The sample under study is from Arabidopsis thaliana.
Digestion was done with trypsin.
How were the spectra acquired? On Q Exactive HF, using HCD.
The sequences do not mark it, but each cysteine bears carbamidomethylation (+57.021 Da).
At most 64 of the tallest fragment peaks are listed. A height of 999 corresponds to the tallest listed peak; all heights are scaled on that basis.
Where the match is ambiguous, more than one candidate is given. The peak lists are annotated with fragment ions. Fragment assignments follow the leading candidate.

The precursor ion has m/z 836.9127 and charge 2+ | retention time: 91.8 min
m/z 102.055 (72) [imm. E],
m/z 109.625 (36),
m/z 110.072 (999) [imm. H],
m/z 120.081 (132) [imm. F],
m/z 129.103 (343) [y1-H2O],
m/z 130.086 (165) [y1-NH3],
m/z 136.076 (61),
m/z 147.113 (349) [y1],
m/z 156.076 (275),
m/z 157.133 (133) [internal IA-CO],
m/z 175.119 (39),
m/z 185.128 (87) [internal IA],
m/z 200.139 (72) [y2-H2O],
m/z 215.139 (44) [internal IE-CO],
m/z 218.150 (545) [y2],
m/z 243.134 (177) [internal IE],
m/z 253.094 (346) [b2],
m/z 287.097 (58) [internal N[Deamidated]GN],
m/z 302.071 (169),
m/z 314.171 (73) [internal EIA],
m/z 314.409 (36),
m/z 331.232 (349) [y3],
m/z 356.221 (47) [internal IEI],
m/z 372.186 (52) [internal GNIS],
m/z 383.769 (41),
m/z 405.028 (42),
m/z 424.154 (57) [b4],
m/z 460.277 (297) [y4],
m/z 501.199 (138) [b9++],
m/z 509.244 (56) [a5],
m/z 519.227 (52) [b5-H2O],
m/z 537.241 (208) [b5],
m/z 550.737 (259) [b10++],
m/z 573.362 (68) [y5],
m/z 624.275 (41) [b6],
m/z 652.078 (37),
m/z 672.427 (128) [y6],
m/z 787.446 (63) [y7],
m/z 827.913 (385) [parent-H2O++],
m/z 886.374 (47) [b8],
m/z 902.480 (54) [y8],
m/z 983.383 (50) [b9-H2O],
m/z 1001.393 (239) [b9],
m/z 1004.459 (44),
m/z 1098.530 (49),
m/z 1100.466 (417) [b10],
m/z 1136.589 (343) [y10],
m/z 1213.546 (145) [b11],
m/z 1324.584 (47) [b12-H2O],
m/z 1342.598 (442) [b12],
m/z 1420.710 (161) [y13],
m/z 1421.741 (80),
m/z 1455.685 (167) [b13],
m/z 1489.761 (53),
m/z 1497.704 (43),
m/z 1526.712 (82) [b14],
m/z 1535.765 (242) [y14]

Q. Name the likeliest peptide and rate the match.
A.
1. HN[Deamidated]GNISFDDVIEIAK (secure)